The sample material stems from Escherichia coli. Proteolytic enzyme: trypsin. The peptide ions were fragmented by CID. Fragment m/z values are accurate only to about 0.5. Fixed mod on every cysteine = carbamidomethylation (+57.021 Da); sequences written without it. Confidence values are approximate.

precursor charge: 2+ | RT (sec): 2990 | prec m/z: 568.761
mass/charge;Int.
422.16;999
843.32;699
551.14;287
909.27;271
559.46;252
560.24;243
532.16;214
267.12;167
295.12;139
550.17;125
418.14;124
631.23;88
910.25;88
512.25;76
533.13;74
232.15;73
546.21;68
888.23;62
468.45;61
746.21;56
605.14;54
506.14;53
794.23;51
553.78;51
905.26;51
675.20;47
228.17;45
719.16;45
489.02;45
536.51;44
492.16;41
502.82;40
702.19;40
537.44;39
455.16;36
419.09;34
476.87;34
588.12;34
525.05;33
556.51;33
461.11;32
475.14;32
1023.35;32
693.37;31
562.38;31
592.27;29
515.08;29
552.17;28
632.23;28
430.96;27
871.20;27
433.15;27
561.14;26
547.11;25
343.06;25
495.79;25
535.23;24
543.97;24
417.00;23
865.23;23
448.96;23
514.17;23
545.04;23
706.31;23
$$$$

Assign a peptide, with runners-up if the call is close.
LNDM(+31.99)VNWGR [very likely, 90%]

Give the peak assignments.
228.17 b2 | 232.15 y2 | 267.12 y4²⁺ | 343.06 b3 | 418.14 y3 | 419.09 y3 iso1 | 489.02 b4-NH3 | 506.14 b4 | 514.17 y4-H2O | 532.16 y4 | 533.13 y4 iso1 | 559.46 precursor-H2O²⁺ | 588.12 b5-NH3 | 605.14 b5 | 631.23 y5 | 632.23 y5 iso1 | 702.19 b6-NH3 | 719.16 b6 | 794.23 y6 | 888.23 b7-NH3 | 905.26 b7 | 909.27 y7 | 910.25 y7 iso1 | 1023.35 y8